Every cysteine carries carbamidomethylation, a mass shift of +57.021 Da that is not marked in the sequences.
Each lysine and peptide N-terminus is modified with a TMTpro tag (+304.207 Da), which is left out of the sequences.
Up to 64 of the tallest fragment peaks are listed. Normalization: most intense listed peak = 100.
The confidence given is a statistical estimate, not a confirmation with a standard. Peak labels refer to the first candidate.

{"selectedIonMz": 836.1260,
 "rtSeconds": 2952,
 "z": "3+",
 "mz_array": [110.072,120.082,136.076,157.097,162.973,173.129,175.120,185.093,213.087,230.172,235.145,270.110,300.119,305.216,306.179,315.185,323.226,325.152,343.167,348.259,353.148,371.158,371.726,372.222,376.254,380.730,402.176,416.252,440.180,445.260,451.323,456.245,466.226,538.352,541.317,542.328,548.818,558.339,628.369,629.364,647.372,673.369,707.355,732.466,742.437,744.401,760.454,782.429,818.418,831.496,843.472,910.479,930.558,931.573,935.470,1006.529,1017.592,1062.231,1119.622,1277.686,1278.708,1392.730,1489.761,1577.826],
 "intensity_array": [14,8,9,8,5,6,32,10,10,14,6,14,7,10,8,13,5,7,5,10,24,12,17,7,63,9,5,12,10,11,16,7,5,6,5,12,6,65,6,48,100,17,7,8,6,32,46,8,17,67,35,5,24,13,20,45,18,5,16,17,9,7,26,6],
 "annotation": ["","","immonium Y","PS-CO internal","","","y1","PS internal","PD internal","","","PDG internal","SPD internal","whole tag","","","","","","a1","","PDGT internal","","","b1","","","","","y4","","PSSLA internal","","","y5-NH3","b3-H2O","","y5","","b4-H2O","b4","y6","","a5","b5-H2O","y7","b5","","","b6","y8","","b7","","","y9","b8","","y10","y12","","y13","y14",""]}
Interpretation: APSSLAVSPDGTLYVADLGNVR
Reliability: very strong, 99%
Mods: only the fixed ones; Formula: C104[13C]7H181N27[15N]2O36; Error: +6.5 ppm; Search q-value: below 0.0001; Protein match: Teneurin-1 (Tenm1, Q9WTS4); Protein positions: 1502-1523

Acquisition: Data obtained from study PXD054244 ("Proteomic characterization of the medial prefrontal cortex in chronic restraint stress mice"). Sample: Mus musculus. Sample conditions: material: medial prefrontal cortex. Proteins were digested with trypsin. Which instrument? Orbitrap Fusion Lumos.